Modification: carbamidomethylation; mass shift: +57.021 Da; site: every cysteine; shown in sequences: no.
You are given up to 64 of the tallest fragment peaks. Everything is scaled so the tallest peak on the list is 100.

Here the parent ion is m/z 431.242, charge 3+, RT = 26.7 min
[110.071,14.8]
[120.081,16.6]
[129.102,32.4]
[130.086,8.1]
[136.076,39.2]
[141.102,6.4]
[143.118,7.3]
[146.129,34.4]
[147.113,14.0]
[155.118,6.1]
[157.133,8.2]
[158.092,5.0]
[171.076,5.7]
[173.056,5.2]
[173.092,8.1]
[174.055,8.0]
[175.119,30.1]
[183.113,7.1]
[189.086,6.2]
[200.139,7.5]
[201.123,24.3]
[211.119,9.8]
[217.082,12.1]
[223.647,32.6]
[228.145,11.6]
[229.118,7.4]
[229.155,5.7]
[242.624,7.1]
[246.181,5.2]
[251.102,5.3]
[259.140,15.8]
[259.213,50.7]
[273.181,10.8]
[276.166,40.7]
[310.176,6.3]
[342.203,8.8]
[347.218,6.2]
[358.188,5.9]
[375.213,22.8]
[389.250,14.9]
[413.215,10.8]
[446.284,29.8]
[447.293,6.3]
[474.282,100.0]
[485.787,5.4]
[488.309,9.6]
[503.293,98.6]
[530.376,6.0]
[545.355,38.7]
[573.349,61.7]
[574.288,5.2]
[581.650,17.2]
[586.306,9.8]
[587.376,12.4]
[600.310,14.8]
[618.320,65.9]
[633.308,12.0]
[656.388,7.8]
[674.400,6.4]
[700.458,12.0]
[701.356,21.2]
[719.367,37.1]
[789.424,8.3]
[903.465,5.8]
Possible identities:
1) ARFVVTDGGITR [very strong]
Mods: none | Intensity explained: 62% | Cleavages seen: 9 of 11 | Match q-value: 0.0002 | Order not shown by the fragments: A1-R2
Fragment matches:
[110.071,14.8] <?>
[120.081,16.6] <imm(F)>
[129.102,32.4] <?>
[130.086,8.1] <?>
[136.076,39.2] <?>
[141.102,6.4] <?>
[143.118,7.3] <?>
[146.129,34.4] <?>
[147.113,14.0] <?>
[155.118,6.1] <?>
[157.133,8.2] <?>
[158.092,5.0] <y1-NH3>
[171.076,5.7] <?>
[173.056,5.2] <internal DG>
[173.092,8.1] <?>
[174.055,8.0] <?>
[175.119,30.1] <y1>
[183.113,7.1] <internal VT-H2O>
[189.086,6.2] <internal TD-CO>
[200.139,7.5] <?>
[201.123,24.3] <internal VT>
[211.119,9.8] <b2-NH3>
[217.082,12.1] <internal TD>
[223.647,32.6] <?>
[228.145,11.6] <b2>
[229.118,7.4] <?>
[229.155,5.7] <?>
[242.624,7.1] <?>
[246.181,5.2] <?>
[251.102,5.3] <?>
[259.140,15.8] <y2-NH3>
[259.213,50.7] <?>
[273.181,10.8] <?>
[276.166,40.7] <y2>
[310.176,6.3] <?>
[342.203,8.8] <?>
[347.218,6.2] <a3>
[358.188,5.9] <b3-NH3>
[375.213,22.8] <b3>
[389.250,14.9] <y3>
[413.215,10.8] <?>
[446.284,29.8] <a4>
[447.293,6.3] <?>
[474.282,100.0] <b4>
[485.787,5.4] <?>
[488.309,9.6] <?>
[503.293,98.6] <y5>
[530.376,6.0] <?>
[545.355,38.7] <a5>
[573.349,61.7] <b5>
[574.288,5.2] <?>
[581.650,17.2] <?>
[586.306,9.8] <?>
[587.376,12.4] <?>
[600.310,14.8] <y6-H2O>
[618.320,65.9] <y6>
[633.308,12.0] <?>
[656.388,7.8] <b6-H2O>
[674.400,6.4] <b6>
[700.458,12.0] <?>
[701.356,21.2] <y7-H2O>
[719.367,37.1] <y7>
[789.424,8.3] <b7>
[903.465,5.8] <b9>

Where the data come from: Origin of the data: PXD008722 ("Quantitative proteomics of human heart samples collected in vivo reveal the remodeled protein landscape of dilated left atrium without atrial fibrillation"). The sample under study is from Homo sapiens. Recorded for this sample: material: right atrium biopsy; clinical group: mitral valve regurgitation; fraction: 5. The sample was digested using trypsin. How were the spectra acquired? On Q Exactive, using HCD.